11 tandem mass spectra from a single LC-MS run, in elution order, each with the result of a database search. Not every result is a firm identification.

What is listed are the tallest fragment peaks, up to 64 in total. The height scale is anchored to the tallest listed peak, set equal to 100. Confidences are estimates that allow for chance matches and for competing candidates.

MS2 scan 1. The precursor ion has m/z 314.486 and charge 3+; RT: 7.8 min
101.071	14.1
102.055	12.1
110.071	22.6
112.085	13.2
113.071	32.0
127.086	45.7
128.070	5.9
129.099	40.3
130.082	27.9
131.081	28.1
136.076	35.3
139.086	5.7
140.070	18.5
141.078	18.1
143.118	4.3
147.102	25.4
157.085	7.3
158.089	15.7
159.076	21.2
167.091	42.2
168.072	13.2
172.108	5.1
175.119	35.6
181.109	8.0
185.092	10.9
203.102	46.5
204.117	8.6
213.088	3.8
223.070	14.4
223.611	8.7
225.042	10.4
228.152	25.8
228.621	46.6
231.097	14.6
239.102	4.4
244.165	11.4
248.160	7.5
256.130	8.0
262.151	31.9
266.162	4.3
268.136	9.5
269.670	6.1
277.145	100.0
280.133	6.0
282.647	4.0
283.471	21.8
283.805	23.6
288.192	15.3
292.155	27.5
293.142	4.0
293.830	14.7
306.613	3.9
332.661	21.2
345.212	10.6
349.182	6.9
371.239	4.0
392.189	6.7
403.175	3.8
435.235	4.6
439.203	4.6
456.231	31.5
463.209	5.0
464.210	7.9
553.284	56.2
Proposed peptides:
* GTTEPH[+57.0215]SR (90%)
Elemental formula: C37H60N14O15 | Protein: Metastasis-associated protein MTA2 (MTA2, O94776) | Residues: 416-423 | Species: Homo sapiens | Measured neutral mass: 940.436 Da | Order not shown by the fragments: G1-T2, T3-E4
Fragment matches: 102.055 = Imm-E, 110.071 = Imm-H, 131.081 = a2, 159.076 = b2, 175.119 = y1, 228.621 = y3++, 262.151 = y2, 277.145 = y4++, 332.661 = y5-H2O++, 392.189 = y6++, 439.203 = y3-NH3, 456.231 = y3, 553.284 = y4

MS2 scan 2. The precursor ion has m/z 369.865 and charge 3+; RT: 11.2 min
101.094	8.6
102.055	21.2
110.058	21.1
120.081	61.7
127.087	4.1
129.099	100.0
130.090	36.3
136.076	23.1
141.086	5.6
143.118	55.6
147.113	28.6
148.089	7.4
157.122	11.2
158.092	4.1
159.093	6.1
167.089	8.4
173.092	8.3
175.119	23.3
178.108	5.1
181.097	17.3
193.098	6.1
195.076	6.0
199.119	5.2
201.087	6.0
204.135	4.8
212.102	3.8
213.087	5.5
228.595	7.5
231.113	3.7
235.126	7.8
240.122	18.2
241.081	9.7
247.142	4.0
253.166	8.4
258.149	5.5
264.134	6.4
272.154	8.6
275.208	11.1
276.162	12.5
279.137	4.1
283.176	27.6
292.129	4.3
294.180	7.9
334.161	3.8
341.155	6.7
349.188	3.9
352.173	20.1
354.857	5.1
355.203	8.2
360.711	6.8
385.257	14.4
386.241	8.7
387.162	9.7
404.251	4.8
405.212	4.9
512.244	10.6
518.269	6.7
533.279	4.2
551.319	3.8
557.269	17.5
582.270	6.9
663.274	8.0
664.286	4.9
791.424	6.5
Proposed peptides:
* LRD[+57.0215]DFEKK (25%)
* LRDD[+57.0215]FEKK (25%)
* [+57.0215]-LRDDFEKK (10%)
Measured neutral mass: 1106.573 Da
Fragment matches, assuming the first: 102.055 = Imm-E, 120.081 = Imm-F, 127.087 = b2-NH3++, 147.113 = y1, 253.166 = b2-NH3, 275.208 = y2, 276.162 = y4++, 279.137 = b4++, 386.241 = y3-H2O, 404.251 = y3, 405.212 = int(FEK), 551.319 = y4, 557.269 = b4

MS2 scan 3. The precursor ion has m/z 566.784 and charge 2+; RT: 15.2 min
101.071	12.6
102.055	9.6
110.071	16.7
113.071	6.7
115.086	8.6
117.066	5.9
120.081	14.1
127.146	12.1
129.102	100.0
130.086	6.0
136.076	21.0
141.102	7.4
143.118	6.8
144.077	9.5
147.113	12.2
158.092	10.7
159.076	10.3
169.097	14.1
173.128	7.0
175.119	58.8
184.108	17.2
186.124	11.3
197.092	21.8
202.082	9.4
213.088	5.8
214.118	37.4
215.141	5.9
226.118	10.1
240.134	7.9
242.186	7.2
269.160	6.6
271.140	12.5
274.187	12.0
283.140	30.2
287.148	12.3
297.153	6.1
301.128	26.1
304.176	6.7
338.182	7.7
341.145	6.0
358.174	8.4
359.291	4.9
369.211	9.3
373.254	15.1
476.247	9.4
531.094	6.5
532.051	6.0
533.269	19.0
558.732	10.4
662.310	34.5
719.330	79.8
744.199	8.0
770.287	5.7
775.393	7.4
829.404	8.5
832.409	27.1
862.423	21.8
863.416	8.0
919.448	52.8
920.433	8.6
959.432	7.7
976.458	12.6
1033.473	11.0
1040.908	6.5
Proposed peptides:
* VNSLGE[+57.0215]TAER (35%)
* VNSLGETAE[+57.0215]R (35%)
Measured neutral mass: 1131.553 Da
Fragment matches, assuming the first: 102.055 = Imm-E, 158.092 = y1-NH3, 175.119 = y1, 186.124 = a2, 197.092 = b2-NH3, 202.082 = int(NS), 214.118 = b2, 283.140 = b3-H2O, 358.174 = y3-NH3, 476.247 = y4, 662.310 = y5, 719.330 = y6, 829.404 = b8, 832.409 = y7, 919.448 = y8

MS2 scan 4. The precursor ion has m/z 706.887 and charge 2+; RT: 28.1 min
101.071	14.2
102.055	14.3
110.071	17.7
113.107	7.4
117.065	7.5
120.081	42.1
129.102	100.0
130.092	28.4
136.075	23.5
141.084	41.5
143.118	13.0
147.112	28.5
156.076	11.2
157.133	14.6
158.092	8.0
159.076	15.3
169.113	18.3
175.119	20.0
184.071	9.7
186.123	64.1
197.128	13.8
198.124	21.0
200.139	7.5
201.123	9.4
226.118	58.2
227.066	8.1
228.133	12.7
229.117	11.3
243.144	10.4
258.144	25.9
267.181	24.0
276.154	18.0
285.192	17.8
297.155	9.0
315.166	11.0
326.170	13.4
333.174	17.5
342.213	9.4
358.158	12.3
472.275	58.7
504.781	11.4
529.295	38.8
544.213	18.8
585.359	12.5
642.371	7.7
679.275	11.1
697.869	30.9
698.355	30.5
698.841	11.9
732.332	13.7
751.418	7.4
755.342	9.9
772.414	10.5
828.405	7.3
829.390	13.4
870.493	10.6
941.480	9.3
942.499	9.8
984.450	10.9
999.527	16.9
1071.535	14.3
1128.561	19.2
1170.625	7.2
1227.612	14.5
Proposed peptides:
* GKVEEVE[+57.0215]LPVEK (60%)
* GKVEE[+57.0215]VELPVEK (5%)
Measured neutral mass: 1411.759 Da
Fragment matches, assuming the first: 102.055 = Imm-E, 129.102 = y1-H2O, 147.112 = y1, 186.123 = b2, 258.144 = y2-H2O, 267.181 = b3-H2O, 276.154 = y2, 285.192 = b3, 326.170 = int(PVE), 358.158 = int(VEE), 472.275 = y4, 585.359 = y5, 697.869 = parent-H2O++, 828.405 = b7, 870.493 = y7, 941.480 = b8, 999.527 = y8, 1128.561 = y9

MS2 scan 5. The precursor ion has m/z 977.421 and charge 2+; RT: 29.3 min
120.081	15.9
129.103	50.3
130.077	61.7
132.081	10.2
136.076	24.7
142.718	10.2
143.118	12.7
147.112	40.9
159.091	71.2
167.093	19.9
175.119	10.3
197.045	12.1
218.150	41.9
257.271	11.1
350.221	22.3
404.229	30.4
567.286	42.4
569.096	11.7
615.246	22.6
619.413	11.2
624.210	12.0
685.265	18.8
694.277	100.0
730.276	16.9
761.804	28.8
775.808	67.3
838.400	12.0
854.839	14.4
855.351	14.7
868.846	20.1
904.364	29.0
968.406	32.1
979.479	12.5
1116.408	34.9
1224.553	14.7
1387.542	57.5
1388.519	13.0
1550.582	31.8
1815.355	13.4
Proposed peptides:
* [+57.0215]-GTFHDDRDDGVDYWAK (25%)
* GTFH[+57.0215]DDRDDGVDYWAK (15%)
Measured neutral mass: 1952.827 Da
Fragment matches, assuming the first: 120.081 = Imm-F, 129.103 = y1-H2O, 136.076 = Imm-Y, 147.112 = y1, 159.091 = Imm-W, 218.150 = y2, 404.229 = y3, 567.286 = y4, 615.246 = b5, 685.265 = b12-H2O++, 694.277 = b12++, 730.276 = b6, 775.808 = b13++, 838.400 = y7, 868.846 = b14++, 904.364 = b15++, 968.406 = parent-H2O++, 1224.553 = y10, 1387.542 = b12

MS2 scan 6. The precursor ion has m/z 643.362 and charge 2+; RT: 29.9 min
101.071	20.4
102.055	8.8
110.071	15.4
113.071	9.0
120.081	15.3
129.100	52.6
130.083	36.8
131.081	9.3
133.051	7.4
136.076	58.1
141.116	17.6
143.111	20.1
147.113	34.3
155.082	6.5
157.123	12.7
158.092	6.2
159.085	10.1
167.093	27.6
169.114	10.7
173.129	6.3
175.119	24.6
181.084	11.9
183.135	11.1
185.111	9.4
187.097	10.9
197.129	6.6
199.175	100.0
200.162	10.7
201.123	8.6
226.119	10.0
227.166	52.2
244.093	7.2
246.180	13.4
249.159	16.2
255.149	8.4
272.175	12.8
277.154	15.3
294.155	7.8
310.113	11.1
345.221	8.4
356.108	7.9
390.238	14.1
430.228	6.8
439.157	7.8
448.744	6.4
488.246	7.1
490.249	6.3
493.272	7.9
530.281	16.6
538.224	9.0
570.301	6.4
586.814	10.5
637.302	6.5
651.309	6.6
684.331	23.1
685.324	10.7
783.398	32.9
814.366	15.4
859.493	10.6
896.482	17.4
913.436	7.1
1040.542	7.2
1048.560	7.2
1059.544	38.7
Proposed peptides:
* IIYIVH[+57.0215]DEVK (75%)
Measured neutral mass: 1284.709 Da
Fragment matches: 102.055 = Imm-E, 110.071 = Imm-H, 129.100 = y1-H2O, 136.076 = Imm-Y, 147.113 = y1, 246.180 = y2, 390.238 = b3, 439.157 = int(H[+57.0215]DE), 448.744 = y7++, 490.249 = y4, 530.281 = y8++, 538.224 = int(VH[+57.0215]DE), 570.301 = b9++, 586.814 = y9++, 684.331 = y5, 783.398 = y6, 896.482 = y7, 1040.542 = b8, 1059.544 = y8

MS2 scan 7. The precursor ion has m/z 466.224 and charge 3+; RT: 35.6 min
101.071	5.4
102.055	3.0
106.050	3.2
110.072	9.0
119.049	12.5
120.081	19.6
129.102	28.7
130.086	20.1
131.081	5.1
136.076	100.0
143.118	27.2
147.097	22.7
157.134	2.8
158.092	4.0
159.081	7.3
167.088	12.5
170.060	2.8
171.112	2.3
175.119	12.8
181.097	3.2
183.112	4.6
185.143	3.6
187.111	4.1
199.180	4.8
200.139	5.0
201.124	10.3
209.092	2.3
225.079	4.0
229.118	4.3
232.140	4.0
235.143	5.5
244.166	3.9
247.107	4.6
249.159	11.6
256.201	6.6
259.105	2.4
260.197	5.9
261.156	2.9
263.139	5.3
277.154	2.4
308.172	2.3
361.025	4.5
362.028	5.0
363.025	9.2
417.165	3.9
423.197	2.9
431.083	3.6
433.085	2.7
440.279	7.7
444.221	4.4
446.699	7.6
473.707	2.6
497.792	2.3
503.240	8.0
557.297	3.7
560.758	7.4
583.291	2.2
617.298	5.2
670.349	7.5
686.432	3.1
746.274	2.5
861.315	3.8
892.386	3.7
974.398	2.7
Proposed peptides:
* YLDLH[+57.0215]DC[+57.0215]YLK (65%)
* YLDLHD[+57.0215]C[+57.0215]YLK (5%)
Measured neutral mass: 1395.650 Da
Fragment matches, assuming the first: 110.072 = Imm-H, 129.102 = y1-H2O, 130.086 = y1-NH3, 136.076 = Imm-Y, 249.159 = a2, 260.197 = y2, 277.154 = b2, 423.197 = int(DLH[+57.0215]), 446.699 = y6++, 503.240 = y7++, 560.758 = y8++, 583.291 = y4, 617.298 = y9++, 892.386 = y6, 974.398 = b7

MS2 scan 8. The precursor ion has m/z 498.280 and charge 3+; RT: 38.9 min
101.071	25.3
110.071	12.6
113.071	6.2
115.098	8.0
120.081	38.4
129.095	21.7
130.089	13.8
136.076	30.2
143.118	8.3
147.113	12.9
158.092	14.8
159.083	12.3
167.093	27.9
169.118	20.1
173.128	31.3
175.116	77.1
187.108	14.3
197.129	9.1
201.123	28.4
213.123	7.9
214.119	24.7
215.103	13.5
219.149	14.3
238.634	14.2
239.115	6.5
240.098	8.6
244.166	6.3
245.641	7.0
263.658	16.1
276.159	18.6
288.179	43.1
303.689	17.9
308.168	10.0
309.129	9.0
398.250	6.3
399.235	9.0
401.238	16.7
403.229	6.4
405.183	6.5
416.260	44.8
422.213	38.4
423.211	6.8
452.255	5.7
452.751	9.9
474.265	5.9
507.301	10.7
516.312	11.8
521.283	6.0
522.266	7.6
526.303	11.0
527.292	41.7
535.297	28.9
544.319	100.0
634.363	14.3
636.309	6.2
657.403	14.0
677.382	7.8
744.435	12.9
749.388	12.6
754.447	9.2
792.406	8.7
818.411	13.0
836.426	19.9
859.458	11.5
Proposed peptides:
* [+57.0215]-LNHLVDSLQQLR (35%)
* LNH[+57.0215]LVDSLQQLR (35%)
Measured neutral mass: 1491.818 Da
Fragment matches, assuming the first: 101.071 = Imm-Q, 110.071 = Imm-H, 143.118 = a1, 158.092 = y1-NH3, 173.128 = int(SL-CO), 175.116 = y1, 187.108 = int(VD-CO), 201.123 = int(SL), 215.103 = int(VD), 398.250 = y3-H2O, 399.235 = y3-NH3, 405.183 = b3-NH3, 416.260 = y3, 422.213 = b3, 507.301 = a4, 527.292 = y4-NH3, 535.297 = b4, 544.319 = y4, 634.363 = b5, 657.403 = y5, 744.435 = y6, 749.388 = b6, 818.411 = b7-H2O, 836.426 = b7, 859.458 = y7

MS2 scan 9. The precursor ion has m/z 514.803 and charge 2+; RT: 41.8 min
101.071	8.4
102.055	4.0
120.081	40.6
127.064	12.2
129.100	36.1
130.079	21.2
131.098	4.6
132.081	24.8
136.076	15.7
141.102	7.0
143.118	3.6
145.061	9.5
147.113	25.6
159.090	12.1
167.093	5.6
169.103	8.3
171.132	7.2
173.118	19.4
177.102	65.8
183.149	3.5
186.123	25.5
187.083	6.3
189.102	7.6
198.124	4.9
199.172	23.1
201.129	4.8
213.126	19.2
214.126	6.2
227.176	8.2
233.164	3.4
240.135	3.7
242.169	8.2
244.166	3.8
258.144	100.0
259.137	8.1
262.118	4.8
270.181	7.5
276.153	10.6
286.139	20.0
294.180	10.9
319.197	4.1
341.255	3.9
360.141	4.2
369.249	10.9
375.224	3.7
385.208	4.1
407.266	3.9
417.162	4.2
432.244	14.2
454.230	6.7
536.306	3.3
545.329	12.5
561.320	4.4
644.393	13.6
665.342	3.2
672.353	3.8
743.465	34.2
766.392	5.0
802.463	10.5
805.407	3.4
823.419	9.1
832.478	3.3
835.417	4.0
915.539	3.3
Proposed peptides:
* [+57.0215]-DIVVLGVEK (65%)
* D[+57.0215]IVVLGVEK (5%)
Measured neutral mass: 1027.591 Da
Fragment matches, assuming the first: 102.055 = Imm-E, 129.100 = y1-H2O, 145.061 = a1, 147.113 = y1, 258.144 = a2, 270.181 = int(VLG), 276.153 = y2, 286.139 = b2, 369.249 = int(VVLG), 375.224 = y3, 385.208 = b3, 432.244 = y4, 545.329 = y5, 644.393 = y6, 743.465 = y7

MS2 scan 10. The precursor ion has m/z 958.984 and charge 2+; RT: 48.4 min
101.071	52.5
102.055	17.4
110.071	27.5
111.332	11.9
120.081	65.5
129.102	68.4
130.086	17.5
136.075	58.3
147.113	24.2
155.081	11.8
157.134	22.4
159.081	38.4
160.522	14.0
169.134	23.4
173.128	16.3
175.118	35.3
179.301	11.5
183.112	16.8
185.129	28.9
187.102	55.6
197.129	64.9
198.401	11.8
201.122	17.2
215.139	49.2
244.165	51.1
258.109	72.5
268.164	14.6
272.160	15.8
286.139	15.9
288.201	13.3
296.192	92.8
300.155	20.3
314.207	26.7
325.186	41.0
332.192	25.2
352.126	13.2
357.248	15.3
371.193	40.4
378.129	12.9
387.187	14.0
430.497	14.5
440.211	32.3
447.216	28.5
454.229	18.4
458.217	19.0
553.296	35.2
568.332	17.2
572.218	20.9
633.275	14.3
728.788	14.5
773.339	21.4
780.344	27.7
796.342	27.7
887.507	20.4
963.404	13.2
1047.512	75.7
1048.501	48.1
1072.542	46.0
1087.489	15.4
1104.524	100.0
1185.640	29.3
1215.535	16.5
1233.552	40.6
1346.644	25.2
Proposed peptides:
* LTVADALEPVQFE[+57.0215]DGQK (75%)
Measured neutral mass: 1915.953 Da
Fragment matches: 101.071 = Imm-Q, 102.055 = Imm-E, 120.081 = Imm-F, 129.102 = y1-H2O, 130.086 = y1-NH3, 147.113 = y1, 197.129 = b2-H2O, 215.139 = b2, 258.109 = int(ADA), 272.160 = int(TVA), 286.139 = int(VAD), 296.192 = b3-H2O, 300.155 = int(DAL), 314.207 = b3, 325.186 = int(PVQ), 332.192 = y3, 371.193 = int(ADAL), 387.187 = int(TVAD), 447.216 = y4, 454.229 = int(EPVQ), 553.296 = b6-H2O, 633.275 = y5, 773.339 = int(PVQFE[+57.0215]D), 780.344 = y6, 1087.489 = y9-NH3, 1104.524 = y9, 1215.535 = y10-H2O, 1233.552 = y10, 1346.644 = y11

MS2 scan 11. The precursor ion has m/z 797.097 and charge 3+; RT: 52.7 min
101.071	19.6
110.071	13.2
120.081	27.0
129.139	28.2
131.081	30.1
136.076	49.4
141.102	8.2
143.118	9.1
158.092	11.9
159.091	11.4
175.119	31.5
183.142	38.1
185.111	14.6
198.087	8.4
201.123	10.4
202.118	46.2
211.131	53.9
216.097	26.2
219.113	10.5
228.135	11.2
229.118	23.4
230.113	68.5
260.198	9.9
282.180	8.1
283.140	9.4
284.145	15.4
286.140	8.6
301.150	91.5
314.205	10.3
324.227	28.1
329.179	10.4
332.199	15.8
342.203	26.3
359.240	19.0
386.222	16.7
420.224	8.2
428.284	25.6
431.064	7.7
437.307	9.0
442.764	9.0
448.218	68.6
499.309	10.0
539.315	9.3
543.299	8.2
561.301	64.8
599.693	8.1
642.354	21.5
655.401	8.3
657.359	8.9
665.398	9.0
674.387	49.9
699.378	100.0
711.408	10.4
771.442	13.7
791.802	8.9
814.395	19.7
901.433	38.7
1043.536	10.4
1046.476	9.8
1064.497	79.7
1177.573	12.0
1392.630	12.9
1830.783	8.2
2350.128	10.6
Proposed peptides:
* [+57.0215]-TAAFLLPILSQIYSDGPGEALR (70%)
Measured neutral mass: 2388.269 Da
Fragment matches: 101.071 = Imm-Q, 120.081 = Imm-F, 131.081 = a1, 136.076 = Imm-Y, 158.092 = y1-NH3, 175.119 = y1, 198.087 = int(SQ-H2O), 201.123 = int(LS), 202.118 = a2, 216.097 = int(SQ), 219.113 = int(AF), 230.113 = b2, 283.140 = b3-H2O, 301.150 = b3, 314.205 = int(ILS), 324.227 = int(LLP), 329.179 = int(LSQ), 332.199 = int(AFL), 359.240 = y3, 420.224 = a4, 448.218 = b4, 539.315 = int(PILSQ), 561.301 = b5, 642.354 = y6, 674.387 = b6, 699.378 = y7, 771.442 = b7, 901.433 = y9, 1064.497 = y10, 1177.573 = y11

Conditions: Source organism: Homo sapiens. RIPA/IP buffer lysis, anti-Flag M2 magnetic bead pull-down, 3xFlag peptide elution, reduction, alkylation, trypsin digestion, C18 desalting; LC-MS/MS on Q Exactive. Conditions of this sample: strain: U2OS; material: cells; genotype: stable expression of 3xFlag-tagged C3orf33; treatment: anti-Flag affinity purification; medium: DMEM high glucose with 10% FBS; extract: anti-Flag bead eluate (3xFlag peptide competition). Cleaved with trypsin. Instrument = Q Exactive.